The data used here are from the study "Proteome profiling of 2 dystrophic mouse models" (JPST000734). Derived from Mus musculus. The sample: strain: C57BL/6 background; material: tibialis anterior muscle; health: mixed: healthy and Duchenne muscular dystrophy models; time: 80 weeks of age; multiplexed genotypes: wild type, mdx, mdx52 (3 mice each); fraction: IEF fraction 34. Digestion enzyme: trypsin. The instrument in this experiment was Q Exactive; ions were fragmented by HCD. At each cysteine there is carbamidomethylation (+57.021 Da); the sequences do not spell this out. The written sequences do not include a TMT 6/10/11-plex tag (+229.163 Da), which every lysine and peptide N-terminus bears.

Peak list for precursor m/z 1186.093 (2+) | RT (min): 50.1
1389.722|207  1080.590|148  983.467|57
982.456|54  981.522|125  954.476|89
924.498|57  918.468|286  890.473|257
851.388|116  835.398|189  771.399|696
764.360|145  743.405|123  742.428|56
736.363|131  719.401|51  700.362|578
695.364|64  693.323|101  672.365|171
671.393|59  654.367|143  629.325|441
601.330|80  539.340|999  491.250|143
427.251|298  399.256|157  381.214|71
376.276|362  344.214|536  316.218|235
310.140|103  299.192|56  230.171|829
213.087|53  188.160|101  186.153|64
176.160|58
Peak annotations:
- y2, 539.34
- intact tag, 230.17
- b5-CH4SO, 771.40
- b4-CH4SO, 700.36
- b1, 344.21
- b3-CH4SO, 629.33
- y1, 376.28
- b2-CH4SO, 427.25
- b6-CH4SO, 918.47
- a1, 316.22
- y11, 1389.72
- b5, 835.40
- y8, 1080.59
- b4, 764.36
- y3, 654.37
- b2, 491.25
- a4, 736.36
- y7, 981.52
- int. PPD, 310.14
- b3, 693.32
- y11^2+, 695.36
- y6, 924.50
- int. PD, 213.09
First choice: NM(ox)W(ox)AAFPPDVGGNVDYK
Certainty: very likely
Mods: oxidation on M2 and oxidation on W3 | Formula: C102[13C]8H161N23[15N]2O31S | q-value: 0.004 | Observed mass: 2370.171 Da | Residues the ladder does not order: P7-D9, G12-V14